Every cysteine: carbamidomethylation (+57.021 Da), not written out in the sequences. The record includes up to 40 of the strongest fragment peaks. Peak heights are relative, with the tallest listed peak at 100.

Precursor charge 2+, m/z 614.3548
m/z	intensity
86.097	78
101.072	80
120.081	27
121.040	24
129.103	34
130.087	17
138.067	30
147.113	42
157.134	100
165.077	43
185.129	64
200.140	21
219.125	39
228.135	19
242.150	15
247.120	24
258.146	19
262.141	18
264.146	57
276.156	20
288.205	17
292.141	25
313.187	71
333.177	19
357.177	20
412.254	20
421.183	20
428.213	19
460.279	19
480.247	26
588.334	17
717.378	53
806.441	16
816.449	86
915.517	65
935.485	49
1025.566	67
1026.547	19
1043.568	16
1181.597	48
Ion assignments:
147.113	y(1)
276.156	y(2)
460.279	y(4)
588.334	y(5)
717.378	y(6)
816.449	y(7)
915.517	y(8)
1043.568	y(9)
185.129	b(2)
313.187	b(3)
412.254	b(4)
129.103	y(1)-H2O
130.087	y(1)-NH3
258.146	y(2)-H2O
1025.566	y(9)-H2O
1026.547	y(9)-NH3
157.134	a(2)
200.140	internal-QV-CO
228.135	internal-QV
242.150	internal-LQ
357.177	internal-VEQ
428.213	internal-VEQA
86.097	Imm-L/I
101.072	Imm-Q
What it could be:
#1 ALQVVEQAIEK [0.90]
Mods: none
Molecular formula: C54H94N14O18
Theoretical neutral mass: 1226.6871 Da
Precursor mass error: +6.5 ppm
Share of listed intensity explained: 67%
Backbone bonds with an ion: 8 of 10
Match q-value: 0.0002
Taxon: Sordaria macrospora
Observed mass: 1226.695 Da

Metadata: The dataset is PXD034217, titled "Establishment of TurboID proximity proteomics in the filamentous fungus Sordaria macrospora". The analysed material came from Sordaria macrospora. Mycelium ground in liquid nitrogen, lysed, SDS-denatured; biotinylated proteins enriched on Strep-Tactin Sepharose, short SDS-PAGE, in-gel trypsin digest, C18 StageTips; nanoLC C18 50 cm, Q Exactive HF, HCD, label-free quantification (MaxQuant). Experimental condition: material: mycelium; medium: Sordaria Westergaard's medium with 50 nM biotin and 40 mg/L arginine; time: 4 days growth; treatment: biotin boost 10 µM, 30 min; extract: biotin affinity purification (Strep-Tactin). Proteolytic enzyme: trypsin. Mass spectrometer: Q Exactive HF. Fragments with a clear isotope pattern were recalculated as singly charged ions.